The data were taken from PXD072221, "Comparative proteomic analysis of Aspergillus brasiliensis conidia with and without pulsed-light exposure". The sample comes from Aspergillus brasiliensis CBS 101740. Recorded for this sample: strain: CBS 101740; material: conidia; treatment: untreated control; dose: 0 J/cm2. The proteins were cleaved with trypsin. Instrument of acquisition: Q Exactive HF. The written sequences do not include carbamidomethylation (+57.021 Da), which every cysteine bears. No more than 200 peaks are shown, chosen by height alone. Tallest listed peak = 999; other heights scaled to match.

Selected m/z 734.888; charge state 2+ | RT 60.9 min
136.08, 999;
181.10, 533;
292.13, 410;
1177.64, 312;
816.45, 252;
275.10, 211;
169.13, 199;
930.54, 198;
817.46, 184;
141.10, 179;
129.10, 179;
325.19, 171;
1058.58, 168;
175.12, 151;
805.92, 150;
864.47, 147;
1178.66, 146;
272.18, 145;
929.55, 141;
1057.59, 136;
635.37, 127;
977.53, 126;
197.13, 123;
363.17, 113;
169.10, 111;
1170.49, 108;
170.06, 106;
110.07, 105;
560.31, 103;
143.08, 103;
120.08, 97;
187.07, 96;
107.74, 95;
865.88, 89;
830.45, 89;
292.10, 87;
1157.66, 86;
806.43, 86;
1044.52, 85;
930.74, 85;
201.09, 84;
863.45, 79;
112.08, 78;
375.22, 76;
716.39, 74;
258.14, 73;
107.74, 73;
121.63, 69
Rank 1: YQAEITQFIVEK (prob. 0.90)
Mods: none
Observed mass: 1467.761 Da
Residues whose order the peaks leave open: Y1-Q2, E4-I5, T6-Q7, F8-I9, V10-K12
Ion assignments: 136.08 Imm-Y, 292.13 b2, 1177.64 y10, 275.10 b2-NH3, 129.10 y1-H2O, 864.47 y7, 635.37 y5, 363.17 b3, 120.08 Imm-F, 375.22 y3, 258.14 y2-H2O